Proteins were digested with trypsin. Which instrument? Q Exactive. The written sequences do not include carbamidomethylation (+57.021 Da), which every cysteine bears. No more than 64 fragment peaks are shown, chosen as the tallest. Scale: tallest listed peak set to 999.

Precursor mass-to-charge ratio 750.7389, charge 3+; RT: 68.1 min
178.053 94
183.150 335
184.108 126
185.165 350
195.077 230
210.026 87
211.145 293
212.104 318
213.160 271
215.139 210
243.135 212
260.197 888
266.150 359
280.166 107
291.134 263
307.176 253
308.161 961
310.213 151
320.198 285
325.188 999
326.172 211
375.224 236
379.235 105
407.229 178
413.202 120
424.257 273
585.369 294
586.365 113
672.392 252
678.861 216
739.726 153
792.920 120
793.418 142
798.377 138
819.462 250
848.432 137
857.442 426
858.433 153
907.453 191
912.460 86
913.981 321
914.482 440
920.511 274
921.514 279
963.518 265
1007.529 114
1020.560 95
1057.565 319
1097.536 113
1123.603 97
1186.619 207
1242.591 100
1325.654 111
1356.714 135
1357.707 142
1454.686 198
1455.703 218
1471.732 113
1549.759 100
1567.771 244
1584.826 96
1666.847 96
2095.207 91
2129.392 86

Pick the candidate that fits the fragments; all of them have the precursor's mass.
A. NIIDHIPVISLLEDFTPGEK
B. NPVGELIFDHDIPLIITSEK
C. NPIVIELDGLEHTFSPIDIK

Candidate C.

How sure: secure
Matched peaks:
int. PI-CO: 183.150
a2: 184.108
int. IV-CO: 185.165
b2-NH3: 195.077
int. PI: 211.145
b2: 212.104
int. IV: 213.160
int. IE-CO: 215.139
int. IE: 243.135
y2: 260.197
b3-H2O: 307.176
b3-NH3: 308.161
int. PIV: 310.213
b3: 325.188
int. PID: 326.172
y3: 375.224
b4-NH3: 407.229
int. SPID: 413.202
b4: 424.257
y5: 585.369
y6: 672.392
y12^2+: 678.861
y14^2+: 792.920
y14^2+ M+1: 793.418
y7: 819.462
y15-H2O^2+: 848.432
y15^2+: 857.442
y16^2+: 913.981
y16^2+ M+1: 914.482
y8: 920.511
y8 M+1: 921.514
y17^2+: 963.518
y9: 1057.565
y10: 1186.619
y12: 1356.714
y12 M+1: 1357.707
y13: 1471.732
y14: 1584.826